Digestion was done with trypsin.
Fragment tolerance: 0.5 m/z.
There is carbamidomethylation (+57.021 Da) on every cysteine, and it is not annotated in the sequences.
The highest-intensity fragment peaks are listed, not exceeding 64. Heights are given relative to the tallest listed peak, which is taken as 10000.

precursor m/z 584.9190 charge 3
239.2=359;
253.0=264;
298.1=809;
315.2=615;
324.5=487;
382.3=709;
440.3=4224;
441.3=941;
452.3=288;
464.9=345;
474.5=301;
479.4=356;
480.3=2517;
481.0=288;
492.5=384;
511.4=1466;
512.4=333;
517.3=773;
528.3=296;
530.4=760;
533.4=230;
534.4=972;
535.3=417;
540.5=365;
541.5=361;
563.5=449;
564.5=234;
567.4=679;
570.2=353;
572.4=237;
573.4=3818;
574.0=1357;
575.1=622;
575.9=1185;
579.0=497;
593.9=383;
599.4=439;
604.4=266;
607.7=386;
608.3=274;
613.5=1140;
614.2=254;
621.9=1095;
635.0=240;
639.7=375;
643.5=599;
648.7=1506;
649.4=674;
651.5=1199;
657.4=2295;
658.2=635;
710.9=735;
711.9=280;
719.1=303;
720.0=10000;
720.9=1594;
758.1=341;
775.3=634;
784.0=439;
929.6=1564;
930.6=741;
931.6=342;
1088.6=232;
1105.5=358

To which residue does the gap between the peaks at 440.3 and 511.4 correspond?
They sit 71.1 apart, and that matches alanine (A) (residue mass 71.0).

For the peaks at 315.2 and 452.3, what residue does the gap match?
A gap of 137.1 fits histidine (H), residue mass 137.1.

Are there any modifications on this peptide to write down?
No.

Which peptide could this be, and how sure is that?
* WQHDMYEDHAPAPR	confident

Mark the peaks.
[(440.3, "y4"), (511.4, "y5"), (382.3, "y7^2+"), (528.3, "y9^2+"), (593.9, "y10^2+"), (651.5, "y11^2+"), (720.0, "y12^2+"), (480.3, "y12^3+"), (784.0, "y13^2+"), (315.2, "b2"), (452.3, "b3"), (567.4, "b4"), (1105.5, "b8"), (621.9, "b9^2+"), (657.4, "b10^2+"), (298.1, "b2-NH3"), (441.3, "y4 isotope"), (512.4, "y5 isotope")]

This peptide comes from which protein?
RRM domain-containing protein (CHLRE_10g462250v5, A0A2K3DBZ4), residues 149 to 162.